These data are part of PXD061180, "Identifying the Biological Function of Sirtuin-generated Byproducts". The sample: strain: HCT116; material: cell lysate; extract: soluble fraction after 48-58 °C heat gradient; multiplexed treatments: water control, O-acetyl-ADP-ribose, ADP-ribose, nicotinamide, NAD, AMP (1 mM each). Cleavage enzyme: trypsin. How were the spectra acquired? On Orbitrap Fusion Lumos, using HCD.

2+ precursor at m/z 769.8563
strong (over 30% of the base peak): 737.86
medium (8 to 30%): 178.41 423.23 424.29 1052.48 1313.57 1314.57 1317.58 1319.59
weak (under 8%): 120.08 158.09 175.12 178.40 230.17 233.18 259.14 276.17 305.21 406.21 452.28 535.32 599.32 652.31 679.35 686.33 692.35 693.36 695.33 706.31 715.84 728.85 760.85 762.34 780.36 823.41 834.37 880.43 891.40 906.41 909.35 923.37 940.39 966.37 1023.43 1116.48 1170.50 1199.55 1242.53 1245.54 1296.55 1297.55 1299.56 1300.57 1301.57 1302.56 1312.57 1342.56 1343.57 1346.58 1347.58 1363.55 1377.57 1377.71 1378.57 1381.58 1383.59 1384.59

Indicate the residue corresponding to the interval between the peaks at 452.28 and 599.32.
Taking the difference yields 147.04, in agreement with methionine (M) with oxidation, residue mass 147.04.

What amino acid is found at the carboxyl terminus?
Arginine (R).

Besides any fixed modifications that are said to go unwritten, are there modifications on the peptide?
Yes; a TMTpro tag on the N-terminus, oxidation on M2 and carbamidomethylation on C3.

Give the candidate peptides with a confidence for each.
(+304.21)-FM(+15.99)C(+57.02)QGGDFTR
ID confidence: very high, 99%
Competing matches: none close

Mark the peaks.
[(120.08, "Imm-F"), (158.09, "y1-NH3"), (175.12, "y1"), (259.14, "y2-NH3"), (276.17, "y2"), (305.21, "intact tag"), (406.21, "y3-NH3"), (423.23, "y3"), (424.29, "a1"), (452.28, "b1"), (535.32, "b2-CH4SO"), (599.32, "b2"), (652.31, "y6"), (737.86, "precursor-CH4SO++"), (760.85, "precursor-H2O++"), (780.36, "y7"), (823.41, "b4-CH4SO"), (880.43, "b5-CH4SO"), (923.37, "y8-NH3"), (940.39, "y8"), (1023.43, "y9-CH4SO"), (1052.48, "b7-CH4SO"), (1116.48, "b7"), (1199.55, "b8-CH4SO"), (1245.54, "b8-H2O"), (1346.58, "b9-H2O"), (1347.58, "b9-H2O isotope")]